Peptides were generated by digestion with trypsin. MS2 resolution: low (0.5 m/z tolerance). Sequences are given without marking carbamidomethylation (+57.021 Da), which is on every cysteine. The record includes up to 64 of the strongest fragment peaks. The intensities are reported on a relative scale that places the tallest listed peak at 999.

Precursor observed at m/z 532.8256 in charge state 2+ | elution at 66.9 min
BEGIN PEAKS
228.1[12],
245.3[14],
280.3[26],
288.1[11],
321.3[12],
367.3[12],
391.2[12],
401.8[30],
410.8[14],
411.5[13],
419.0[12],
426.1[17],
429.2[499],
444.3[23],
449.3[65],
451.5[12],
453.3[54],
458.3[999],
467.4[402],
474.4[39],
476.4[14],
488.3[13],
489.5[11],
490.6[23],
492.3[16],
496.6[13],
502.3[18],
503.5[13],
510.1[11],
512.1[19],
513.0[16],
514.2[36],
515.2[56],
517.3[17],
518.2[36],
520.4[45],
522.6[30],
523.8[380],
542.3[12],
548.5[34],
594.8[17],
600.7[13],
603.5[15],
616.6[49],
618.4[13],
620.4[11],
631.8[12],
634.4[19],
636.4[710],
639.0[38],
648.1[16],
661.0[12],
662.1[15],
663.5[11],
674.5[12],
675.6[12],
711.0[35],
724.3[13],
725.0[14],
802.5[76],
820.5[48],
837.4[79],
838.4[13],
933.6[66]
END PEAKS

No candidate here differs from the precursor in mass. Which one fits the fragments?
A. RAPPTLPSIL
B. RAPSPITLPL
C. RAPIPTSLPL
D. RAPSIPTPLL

The peptide is RAPPTLPSIL (A). b and y ions matched: 12 for A, 5 for B, 7 for C and 7 for D.

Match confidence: very strong, 99%
Peak annotations: 429.2 (y4), 467.4 (b9^2), 523.8 (parent-H2O^2), 636.4 (b6), 802.5 (b8-H2O), 820.5 (b8), 837.4 (y8), 838.4 (y8+i), 933.6 (b9)